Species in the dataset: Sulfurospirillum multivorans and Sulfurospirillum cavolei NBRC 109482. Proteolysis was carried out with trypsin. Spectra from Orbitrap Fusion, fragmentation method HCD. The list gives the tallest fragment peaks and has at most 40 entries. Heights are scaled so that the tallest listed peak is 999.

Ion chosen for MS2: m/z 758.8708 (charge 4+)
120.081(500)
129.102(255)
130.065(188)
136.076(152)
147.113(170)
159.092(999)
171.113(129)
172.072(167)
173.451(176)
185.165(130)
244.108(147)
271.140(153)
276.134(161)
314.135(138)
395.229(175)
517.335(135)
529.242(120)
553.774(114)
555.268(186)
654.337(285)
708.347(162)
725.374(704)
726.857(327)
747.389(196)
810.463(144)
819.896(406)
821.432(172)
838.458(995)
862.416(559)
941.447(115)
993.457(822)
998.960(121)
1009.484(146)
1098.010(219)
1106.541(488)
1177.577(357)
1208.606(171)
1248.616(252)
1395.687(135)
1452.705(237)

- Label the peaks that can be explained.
  120.081 → immonium F
129.102 → y1-H2O
147.113 → y1
159.092 → immonium W
171.113 → int VA
172.072 → b2
244.108 → int GW
271.140 → b3
276.134 → int GFA
314.135 → int PTD
517.335 → y4
553.774 → y9²⁺
555.268 → b5
654.337 → b6
708.347 → b7-NH3
725.374 → b7
726.857 → y13²⁺
747.389 → y6
810.463 → a8
819.896 → y14²⁺
821.432 → b8-NH3
838.458 → b8
862.416 → y7
941.447 → y16²⁺
993.457 → y8
998.960 → y17²⁺
1098.010 → y19²⁺
1106.541 → y9
1177.577 → y10
1208.606 → b12
1248.616 → y11
1395.687 → y12
1452.705 → y13

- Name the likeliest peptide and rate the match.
  NGVFHVALPTDGWWGFAALMDDDEKIK, confident, 99%